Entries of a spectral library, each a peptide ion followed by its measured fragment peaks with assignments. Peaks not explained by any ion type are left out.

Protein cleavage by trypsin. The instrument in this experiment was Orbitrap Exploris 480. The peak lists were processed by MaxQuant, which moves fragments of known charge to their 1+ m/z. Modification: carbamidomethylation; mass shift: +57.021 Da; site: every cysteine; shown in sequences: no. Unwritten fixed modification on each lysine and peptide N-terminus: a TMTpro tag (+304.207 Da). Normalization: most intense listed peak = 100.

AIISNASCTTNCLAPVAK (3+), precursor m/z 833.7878
add_peak(305.214, 14.6) (tag ion)
add_peak(359.742, 8.7) (y4++)
add_peak(376.250, 13.0) (b1+)
add_peak(451.319, 22.8) (y1+)
add_peak(489.334, 22.4) (b2+)
add_peak(522.356, 60.5) (y2+)
add_peak(602.418, 9.9) (b3+)
add_peak(718.477, 100.0) (y4+)
add_peak(803.495, 9.3) (b5+)
add_peak(874.531, 40.0) (b6+)
add_peak(961.562, 32.9) (b7+)
Estimated confidence: confident

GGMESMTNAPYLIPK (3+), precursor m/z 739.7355
add_peak(136.075, 3.1) (imm Y)
add_peak(216.097, 2.6) (int(TN))
add_peak(233.128, 12.5) (int(PY-CO))
add_peak(261.123, 20.0) (int(PY))
add_peak(274.689, 8.2) (y2++)
add_peak(287.134, 2.1) (int(TNA))
add_peak(305.214, 6.6) (tag ion)
add_peak(374.206, 13.4) (int(PYL))
add_peak(451.319, 13.4) (y1+)
add_peak(548.371, 100.0) (y2+)
add_peak(550.297, 5.2) (b3+)
add_peak(661.457, 6.1) (y3+)
add_peak(679.340, 16.8) (b4+)
add_peak(748.361, 6.0) (b5-H2O+)
add_peak(766.371, 16.1) (b5+)
add_peak(879.403, 1.5) (b6-H2O+)
add_peak(897.410, 8.3) (b6+)
add_peak(980.447, 17.8) (b7-H2O+)
add_peak(998.462, 2.5) (b7+)
add_peak(1094.487, 1.5) (b8-H2O+)
add_peak(1112.500, 11.7) (b8+)
add_peak(1183.538, 33.7) (b9+)
Estimated confidence: confident